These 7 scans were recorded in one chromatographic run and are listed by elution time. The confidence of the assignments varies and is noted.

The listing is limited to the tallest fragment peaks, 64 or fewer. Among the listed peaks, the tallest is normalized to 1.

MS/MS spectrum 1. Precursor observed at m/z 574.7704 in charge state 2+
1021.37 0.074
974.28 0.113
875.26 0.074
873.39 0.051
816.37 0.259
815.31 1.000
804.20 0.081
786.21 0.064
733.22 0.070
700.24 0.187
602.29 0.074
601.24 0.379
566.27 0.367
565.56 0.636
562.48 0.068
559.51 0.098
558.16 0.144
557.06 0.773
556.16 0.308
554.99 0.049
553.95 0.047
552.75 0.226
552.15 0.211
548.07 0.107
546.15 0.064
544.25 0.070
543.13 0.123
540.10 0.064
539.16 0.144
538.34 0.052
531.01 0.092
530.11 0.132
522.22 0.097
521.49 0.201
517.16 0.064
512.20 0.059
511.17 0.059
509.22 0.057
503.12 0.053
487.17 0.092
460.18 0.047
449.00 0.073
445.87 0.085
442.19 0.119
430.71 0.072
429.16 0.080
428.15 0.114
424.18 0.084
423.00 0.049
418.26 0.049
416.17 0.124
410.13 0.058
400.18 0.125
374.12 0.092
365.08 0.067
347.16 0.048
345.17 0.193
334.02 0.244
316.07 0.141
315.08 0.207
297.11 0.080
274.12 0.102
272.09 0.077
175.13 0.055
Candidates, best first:
- DW(+31.99)DVNAAAVR - highly likely
Modifications: dioxidation on W2; Theoretical neutral mass: 1147.5258 Da; Matched intensity: 44%; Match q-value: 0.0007; Precursor neutral mass: 1147.526 Da
Fragment annotation:
1021.37 0.074 = ?
974.28 0.113 = b9
875.26 0.074 = b8
873.39 0.051 = ?
816.37 0.259 = y8+i
815.31 1.000 = y8
804.20 0.081 = b7
786.21 0.064 = b7-H2O
733.22 0.070 = b6
700.24 0.187 = y7
602.29 0.074 = y6+i
601.24 0.379 = y6
566.27 0.367 = ?
565.56 0.636 = prec-H2O²⁺
562.48 0.068 = ?
559.51 0.098 = ?
558.16 0.144 = ?
557.06 0.773 = ?
556.16 0.308 = ?
554.99 0.049 = ?
553.95 0.047 = ?
552.75 0.226 = ?
552.15 0.211 = ?
548.07 0.107 = b4
546.15 0.064 = ?
544.25 0.070 = ?
543.13 0.123 = ?
540.10 0.064 = ?
539.16 0.144 = ?
538.34 0.052 = ?
531.01 0.092 = ?
530.11 0.132 = b4-H2O
522.22 0.097 = ?
521.49 0.201 = ?
517.16 0.064 = y9²⁺
512.20 0.059 = ?
511.17 0.059 = ?
509.22 0.057 = ?
503.12 0.053 = ?
487.17 0.092 = y5
460.18 0.047 = ?
449.00 0.073 = b3
445.87 0.085 = ?
442.19 0.119 = ?
430.71 0.072 = ?
429.16 0.080 = ?
428.15 0.114 = ?
424.18 0.084 = ?
423.00 0.049 = ?
418.26 0.049 = ?
416.17 0.124 = y4
410.13 0.058 = ?
400.18 0.125 = ?
374.12 0.092 = ?
365.08 0.067 = ?
347.16 0.048 = ?
345.17 0.193 = y3
334.02 0.244 = b2
316.07 0.141 = ?
315.08 0.207 = ?
297.11 0.080 = ?
274.12 0.102 = y2
272.09 0.077 = ?
175.13 0.055 = y1

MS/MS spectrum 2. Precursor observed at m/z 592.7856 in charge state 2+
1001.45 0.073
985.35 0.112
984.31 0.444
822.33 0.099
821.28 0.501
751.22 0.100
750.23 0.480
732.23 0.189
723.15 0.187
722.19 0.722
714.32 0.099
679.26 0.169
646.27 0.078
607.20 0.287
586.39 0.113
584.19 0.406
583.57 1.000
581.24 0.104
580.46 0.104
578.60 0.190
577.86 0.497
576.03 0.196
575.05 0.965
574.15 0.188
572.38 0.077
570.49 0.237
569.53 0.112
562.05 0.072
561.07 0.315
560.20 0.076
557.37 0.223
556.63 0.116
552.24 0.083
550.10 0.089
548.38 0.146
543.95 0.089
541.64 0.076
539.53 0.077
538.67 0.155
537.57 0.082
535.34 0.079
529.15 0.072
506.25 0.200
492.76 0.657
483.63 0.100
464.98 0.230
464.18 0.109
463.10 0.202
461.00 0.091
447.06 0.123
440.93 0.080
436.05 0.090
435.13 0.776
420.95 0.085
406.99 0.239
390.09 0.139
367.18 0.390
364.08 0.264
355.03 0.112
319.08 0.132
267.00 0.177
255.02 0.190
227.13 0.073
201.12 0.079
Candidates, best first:
- SLYVDTAP(+15.99)M(+15.99)R - more likely than not
Precursor neutral mass: 1183.557 Da
Fragment annotation:
1001.45 0.073 = ?
985.35 0.112 = y8+i
984.31 0.444 = y8
822.33 0.099 = y7+i
821.28 0.501 = y7
751.22 0.100 = b7+i
750.23 0.480 = b7
732.23 0.189 = b7-H2O
723.15 0.187 = y6+i
722.19 0.722 = y6
714.32 0.099 = ?
679.26 0.169 = b6
646.27 0.078 = ?
607.20 0.287 = y5
586.39 0.113 = ?
584.19 0.406 = ?
583.57 1.000 = prec-H2O²⁺
581.24 0.104 = ?
580.46 0.104 = ?
578.60 0.190 = ?
577.86 0.497 = ?
576.03 0.196 = ?
575.05 0.965 = ?
574.15 0.188 = ?
572.38 0.077 = ?
570.49 0.237 = ?
569.53 0.112 = ?
562.05 0.072 = ?
561.07 0.315 = ?
560.20 0.076 = b5-H2O
557.37 0.223 = ?
556.63 0.116 = ?
552.24 0.083 = ?
550.10 0.089 = ?
548.38 0.146 = ?
543.95 0.089 = ?
541.64 0.076 = ?
539.53 0.077 = ?
538.67 0.155 = ?
537.57 0.082 = ?
535.34 0.079 = ?
529.15 0.072 = ?
506.25 0.200 = y4
492.76 0.657 = y8²⁺
483.63 0.100 = ?
464.98 0.230 = ?
464.18 0.109 = ?
463.10 0.202 = b4
461.00 0.091 = ?
447.06 0.123 = ?
440.93 0.080 = ?
436.05 0.090 = y3+i
435.13 0.776 = y3
420.95 0.085 = ?
406.99 0.239 = ?
390.09 0.139 = ?
367.18 0.390 = ?
364.08 0.264 = b3
355.03 0.112 = ?
319.08 0.132 = ?
267.00 0.177 = ?
255.02 0.190 = ?
227.13 0.073 = ?
201.12 0.079 = b2

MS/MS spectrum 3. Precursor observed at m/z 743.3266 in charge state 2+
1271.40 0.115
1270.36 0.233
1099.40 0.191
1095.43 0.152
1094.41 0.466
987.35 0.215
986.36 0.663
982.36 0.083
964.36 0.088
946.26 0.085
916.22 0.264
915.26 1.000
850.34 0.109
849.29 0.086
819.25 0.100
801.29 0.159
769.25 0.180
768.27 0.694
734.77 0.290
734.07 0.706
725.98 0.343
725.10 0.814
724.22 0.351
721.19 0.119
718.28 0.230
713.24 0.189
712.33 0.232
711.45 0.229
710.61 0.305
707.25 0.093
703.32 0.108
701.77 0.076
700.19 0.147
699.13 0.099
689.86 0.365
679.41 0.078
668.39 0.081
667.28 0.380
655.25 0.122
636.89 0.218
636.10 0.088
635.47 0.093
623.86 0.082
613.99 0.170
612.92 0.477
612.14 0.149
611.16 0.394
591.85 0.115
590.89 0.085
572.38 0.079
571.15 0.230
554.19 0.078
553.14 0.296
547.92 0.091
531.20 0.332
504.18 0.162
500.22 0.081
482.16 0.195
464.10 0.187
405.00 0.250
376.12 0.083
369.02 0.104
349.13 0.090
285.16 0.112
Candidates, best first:
- SQC(+57.02)P(+15.99)C(+57.02)IIFDSSR - about even
Precursor neutral mass: 1484.639 Da
Fragment annotation:
1271.40 0.115 = y10+i
1270.36 0.233 = y10
1099.40 0.191 = ?
1095.43 0.152 = ?
1094.41 0.466 = ?
987.35 0.215 = ?
986.36 0.663 = ?
982.36 0.083 = ?
964.36 0.088 = ?
946.26 0.085 = ?
916.22 0.264 = ?
915.26 1.000 = ?
850.34 0.109 = ?
849.29 0.086 = ?
819.25 0.100 = y7-H2O
801.29 0.159 = ?
769.25 0.180 = ?
768.27 0.694 = ?
734.77 0.290 = ?
734.07 0.706 = prec-H2O²⁺
725.98 0.343 = ?
725.10 0.814 = ?
724.22 0.351 = y6
721.19 0.119 = ?
718.28 0.230 = ?
713.24 0.189 = ?
712.33 0.232 = ?
711.45 0.229 = ?
710.61 0.305 = ?
707.25 0.093 = y6-NH3
703.32 0.108 = ?
701.77 0.076 = ?
700.19 0.147 = ?
699.13 0.099 = ?
689.86 0.365 = ?
679.41 0.078 = ?
668.39 0.081 = ?
667.28 0.380 = ?
655.25 0.122 = ?
636.89 0.218 = ?
636.10 0.088 = ?
635.47 0.093 = ?
623.86 0.082 = ?
613.99 0.170 = ?
612.92 0.477 = ?
612.14 0.149 = y5+i
611.16 0.394 = y5
591.85 0.115 = ?
590.89 0.085 = ?
572.38 0.079 = ?
571.15 0.230 = ?
554.19 0.078 = ?
553.14 0.296 = ?
547.92 0.091 = ?
531.20 0.332 = ?
504.18 0.162 = ?
500.22 0.081 = ?
482.16 0.195 = ?
464.10 0.187 = y4
405.00 0.250 = ?
376.12 0.083 = b3
369.02 0.104 = ?
349.13 0.090 = y3
285.16 0.112 = ?

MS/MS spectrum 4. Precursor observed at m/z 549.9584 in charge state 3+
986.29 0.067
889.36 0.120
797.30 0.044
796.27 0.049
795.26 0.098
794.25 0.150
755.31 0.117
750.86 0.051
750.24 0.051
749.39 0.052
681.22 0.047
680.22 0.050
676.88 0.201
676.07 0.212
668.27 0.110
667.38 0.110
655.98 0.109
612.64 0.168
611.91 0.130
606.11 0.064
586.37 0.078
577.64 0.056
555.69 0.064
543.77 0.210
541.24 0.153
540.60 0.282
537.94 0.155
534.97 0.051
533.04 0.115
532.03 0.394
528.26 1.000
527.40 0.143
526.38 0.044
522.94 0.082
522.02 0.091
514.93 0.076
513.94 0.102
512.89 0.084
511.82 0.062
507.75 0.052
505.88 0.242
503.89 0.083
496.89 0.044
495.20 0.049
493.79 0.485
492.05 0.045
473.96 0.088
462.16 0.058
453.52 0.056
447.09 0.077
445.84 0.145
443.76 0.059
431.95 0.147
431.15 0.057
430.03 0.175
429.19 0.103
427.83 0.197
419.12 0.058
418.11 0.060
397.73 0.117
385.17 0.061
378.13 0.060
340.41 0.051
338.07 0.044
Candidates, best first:
- RPLSW(+15.99)VVGDQGVYR - less likely
- RP(+15.99)LSWVVGDQGVYR - less likely
Precursor neutral mass: 1646.853 Da
Fragment annotation for the leading candidate:
986.29 0.067 = ?
889.36 0.120 = ?
797.30 0.044 = ?
796.27 0.049 = ?
795.26 0.098 = y7+i
794.25 0.150 = y7
755.31 0.117 = b6
750.86 0.051 = ?
750.24 0.051 = ?
749.39 0.052 = ?
681.22 0.047 = ?
680.22 0.050 = ?
676.88 0.201 = ?
676.07 0.212 = ?
668.27 0.110 = ?
667.38 0.110 = ?
655.98 0.109 = b12²⁺ or b5
612.64 0.168 = ?
611.91 0.130 = ?
606.11 0.064 = b11²⁺
586.37 0.078 = ?
577.64 0.056 = b10²⁺
555.69 0.064 = ?
543.77 0.210 = prec-H2O³⁺
541.24 0.153 = ?
540.60 0.282 = ?
537.94 0.155 = ?
534.97 0.051 = ?
533.04 0.115 = ?
532.03 0.394 = ?
528.26 1.000 = ?
527.40 0.143 = ?
526.38 0.044 = ?
522.94 0.082 = ?
522.02 0.091 = ?
514.93 0.076 = ?
513.94 0.102 = b9²⁺
512.89 0.084 = ?
511.82 0.062 = ?
507.75 0.052 = ?
505.88 0.242 = ?
503.89 0.083 = ?
496.89 0.044 = ?
495.20 0.049 = ?
493.79 0.485 = y4
492.05 0.045 = ?
473.96 0.088 = ?
462.16 0.058 = ?
453.52 0.056 = ?
447.09 0.077 = ?
445.84 0.145 = ?
443.76 0.059 = ?
431.95 0.147 = ?
431.15 0.057 = ?
430.03 0.175 = ?
429.19 0.103 = ?
427.83 0.197 = b7²⁺
419.12 0.058 = ?
418.11 0.060 = ?
397.73 0.117 = y7²⁺
385.17 0.061 = ?
378.13 0.060 = ?
340.41 0.051 = ?
338.07 0.044 = y2

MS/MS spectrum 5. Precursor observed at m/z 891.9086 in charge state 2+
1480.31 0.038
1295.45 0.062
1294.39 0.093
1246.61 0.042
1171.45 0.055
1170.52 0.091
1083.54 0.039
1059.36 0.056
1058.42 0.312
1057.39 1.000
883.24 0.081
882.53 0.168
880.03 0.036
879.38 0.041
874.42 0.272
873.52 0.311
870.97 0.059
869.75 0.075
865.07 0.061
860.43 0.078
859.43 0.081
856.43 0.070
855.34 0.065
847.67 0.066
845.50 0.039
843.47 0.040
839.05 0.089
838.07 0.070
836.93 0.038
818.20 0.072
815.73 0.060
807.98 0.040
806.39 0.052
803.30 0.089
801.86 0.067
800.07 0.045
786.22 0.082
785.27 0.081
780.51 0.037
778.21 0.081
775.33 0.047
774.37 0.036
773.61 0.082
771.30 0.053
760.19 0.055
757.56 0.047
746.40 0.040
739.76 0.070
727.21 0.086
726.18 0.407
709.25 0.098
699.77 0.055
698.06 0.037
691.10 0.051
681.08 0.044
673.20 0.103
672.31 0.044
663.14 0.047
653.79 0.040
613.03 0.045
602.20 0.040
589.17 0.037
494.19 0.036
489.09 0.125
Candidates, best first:
- GM(+31.99)NDYLPGETAIWQR - highly likely
Modifications: dioxidation on M2; Theoretical neutral mass: 1781.8043 Da; Matched intensity: 46%; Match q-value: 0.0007; Precursor neutral mass: 1781.803 Da
Fragment annotation:
1480.31 0.038 = ?
1295.45 0.062 = b12+i
1294.39 0.093 = b12
1246.61 0.042 = ?
1171.45 0.055 = y10+i
1170.52 0.091 = y10
1083.54 0.039 = ?
1059.36 0.056 = ?
1058.42 0.312 = y9+i
1057.39 1.000 = y9
883.24 0.081 = ?
882.53 0.168 = prec-H2O²⁺
880.03 0.036 = ?
879.38 0.041 = ?
874.42 0.272 = ?
873.52 0.311 = ?
870.97 0.059 = ?
869.75 0.075 = ?
865.07 0.061 = ?
860.43 0.078 = ?
859.43 0.081 = ?
856.43 0.070 = ?
855.34 0.065 = ?
847.67 0.066 = ?
845.50 0.039 = ?
843.47 0.040 = ?
839.05 0.089 = ?
838.07 0.070 = ?
836.93 0.038 = ?
818.20 0.072 = ?
815.73 0.060 = ?
807.98 0.040 = ?
806.39 0.052 = ?
803.30 0.089 = ?
801.86 0.067 = ?
800.07 0.045 = ?
786.22 0.082 = ?
785.27 0.081 = ?
780.51 0.037 = ?
778.21 0.081 = ?
775.33 0.047 = ?
774.37 0.036 = ?
773.61 0.082 = ?
771.30 0.053 = ?
760.19 0.055 = ?
757.56 0.047 = ?
746.40 0.040 = ?
739.76 0.070 = ?
727.21 0.086 = b6+i
726.18 0.407 = b6
709.25 0.098 = b6-NH3
699.77 0.055 = ?
698.06 0.037 = a6
691.10 0.051 = ?
681.08 0.044 = ?
673.20 0.103 = y5
672.31 0.044 = ?
663.14 0.047 = ?
653.79 0.040 = ?
613.03 0.045 = b5
602.20 0.040 = y4
589.17 0.037 = ?
494.19 0.036 = ?
489.09 0.125 = y3

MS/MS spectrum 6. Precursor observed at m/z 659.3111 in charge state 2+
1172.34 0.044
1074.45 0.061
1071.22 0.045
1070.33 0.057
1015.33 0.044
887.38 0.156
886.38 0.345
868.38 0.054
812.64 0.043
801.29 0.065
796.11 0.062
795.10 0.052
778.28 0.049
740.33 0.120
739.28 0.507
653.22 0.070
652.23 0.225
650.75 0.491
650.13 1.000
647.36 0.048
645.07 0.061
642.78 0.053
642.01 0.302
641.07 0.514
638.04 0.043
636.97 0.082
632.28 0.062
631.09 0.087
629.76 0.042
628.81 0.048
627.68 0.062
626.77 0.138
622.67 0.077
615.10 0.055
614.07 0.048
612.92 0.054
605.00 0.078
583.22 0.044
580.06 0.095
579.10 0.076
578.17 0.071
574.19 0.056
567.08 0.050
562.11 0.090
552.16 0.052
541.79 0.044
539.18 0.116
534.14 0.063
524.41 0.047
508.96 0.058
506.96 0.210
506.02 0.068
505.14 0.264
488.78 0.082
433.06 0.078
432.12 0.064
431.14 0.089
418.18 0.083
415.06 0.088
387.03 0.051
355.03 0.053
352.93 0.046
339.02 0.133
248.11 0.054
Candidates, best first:
- QN(+0.98)GMFSFSGLTK - almost certain
Modifications: deamidation on N2; Theoretical neutral mass: 1316.6071 Da; Matched intensity: 46%; Precursor neutral mass: 1316.608 Da
Fragment annotation:
1172.34 0.044 = y11-NH3
1074.45 0.061 = y10
1071.22 0.045 = b10+i
1070.33 0.057 = b10
1015.33 0.044 = ?
887.38 0.156 = y8+i
886.38 0.345 = y8
868.38 0.054 = y8-H2O
812.64 0.043 = ?
801.29 0.065 = ?
796.11 0.062 = b7-NH3
795.10 0.052 = ?
778.28 0.049 = ?
740.33 0.120 = y7+i
739.28 0.507 = y7
653.22 0.070 = y6+i
652.23 0.225 = y6
650.75 0.491 = ?
650.13 1.000 = prec-H2O²⁺
647.36 0.048 = ?
645.07 0.061 = ?
642.78 0.053 = ?
642.01 0.302 = ?
641.07 0.514 = ?
638.04 0.043 = ?
636.97 0.082 = ?
632.28 0.062 = ?
631.09 0.087 = ?
629.76 0.042 = ?
628.81 0.048 = ?
627.68 0.062 = ?
626.77 0.138 = ?
622.67 0.077 = ?
615.10 0.055 = ?
614.07 0.048 = ?
612.92 0.054 = ?
605.00 0.078 = ?
583.22 0.044 = ?
580.06 0.095 = ?
579.10 0.076 = b5
578.17 0.071 = ?
574.19 0.056 = ?
567.08 0.050 = ?
562.11 0.090 = b5-NH3
552.16 0.052 = ?
541.79 0.044 = ?
539.18 0.116 = ?
534.14 0.063 = ?
524.41 0.047 = ?
508.96 0.058 = ?
506.96 0.210 = ?
506.02 0.068 = y5+i
505.14 0.264 = y5
488.78 0.082 = ?
433.06 0.078 = ?
432.12 0.064 = ?
431.14 0.089 = ?
418.18 0.083 = y4
415.06 0.088 = b4-NH3
387.03 0.051 = ?
355.03 0.053 = ?
352.93 0.046 = ?
339.02 0.133 = ?
248.11 0.054 = y2

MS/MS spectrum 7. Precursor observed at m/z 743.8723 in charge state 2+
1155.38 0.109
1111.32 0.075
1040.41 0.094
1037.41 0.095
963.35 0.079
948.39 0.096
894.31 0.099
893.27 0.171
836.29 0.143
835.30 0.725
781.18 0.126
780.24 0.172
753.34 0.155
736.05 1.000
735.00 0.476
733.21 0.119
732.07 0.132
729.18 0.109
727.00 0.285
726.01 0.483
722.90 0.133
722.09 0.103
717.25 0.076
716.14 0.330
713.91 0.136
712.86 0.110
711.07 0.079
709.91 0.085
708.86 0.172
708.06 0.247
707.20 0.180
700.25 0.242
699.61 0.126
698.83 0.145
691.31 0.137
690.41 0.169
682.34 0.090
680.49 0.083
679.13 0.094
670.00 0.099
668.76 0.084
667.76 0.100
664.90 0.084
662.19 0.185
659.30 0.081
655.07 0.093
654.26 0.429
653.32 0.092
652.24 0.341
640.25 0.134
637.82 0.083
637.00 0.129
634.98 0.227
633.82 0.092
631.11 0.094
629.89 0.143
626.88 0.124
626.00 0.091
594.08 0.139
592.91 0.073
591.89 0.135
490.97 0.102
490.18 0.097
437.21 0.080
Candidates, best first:
- AFIDFLQNTVM(+31.99)R - highly likely
Modifications: dioxidation on M11; Theoretical neutral mass: 1485.7286 Da; Matched intensity: 26%; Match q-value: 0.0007; Precursor neutral mass: 1485.730 Da
Fragment annotation:
1155.38 0.109 = y9
1111.32 0.075 = ?
1040.41 0.094 = y8
1037.41 0.095 = ?
963.35 0.079 = ?
948.39 0.096 = ?
894.31 0.099 = y7+i
893.27 0.171 = y7
836.29 0.143 = b7+i
835.30 0.725 = b7
781.18 0.126 = ?
780.24 0.172 = y6
753.34 0.155 = ?
736.05 1.000 = ?
735.00 0.476 = prec-H2O²⁺
733.21 0.119 = ?
732.07 0.132 = ?
729.18 0.109 = ?
727.00 0.285 = ?
726.01 0.483 = ?
722.90 0.133 = ?
722.09 0.103 = ?
717.25 0.076 = ?
716.14 0.330 = ?
713.91 0.136 = ?
712.86 0.110 = ?
711.07 0.079 = ?
709.91 0.085 = ?
708.86 0.172 = ?
708.06 0.247 = ?
707.20 0.180 = b6
700.25 0.242 = ?
699.61 0.126 = ?
698.83 0.145 = ?
691.31 0.137 = ?
690.41 0.169 = ?
682.34 0.090 = ?
680.49 0.083 = ?
679.13 0.094 = ?
670.00 0.099 = ?
668.76 0.084 = ?
667.76 0.100 = ?
664.90 0.084 = ?
662.19 0.185 = ?
659.30 0.081 = ?
655.07 0.093 = ?
654.26 0.429 = ?
653.32 0.092 = y5+i
652.24 0.341 = y5
640.25 0.134 = ?
637.82 0.083 = ?
637.00 0.129 = ?
634.98 0.227 = ?
633.82 0.092 = ?
631.11 0.094 = ?
629.89 0.143 = ?
626.88 0.124 = ?
626.00 0.091 = ?
594.08 0.139 = b5
592.91 0.073 = ?
591.89 0.135 = ?
490.97 0.102 = ?
490.18 0.097 = ?
437.21 0.080 = y3

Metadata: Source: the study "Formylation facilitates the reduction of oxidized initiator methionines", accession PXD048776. Sample species: Escherichia coli. Sample details: method: C18 nanoLC, Orbitrap Fusion Lumos, positive mode, DDA CID. The peptides come from proteins digested with trypsin. Fragmentation method: CID. Expect fragment mass errors of up to 0.5 m/z.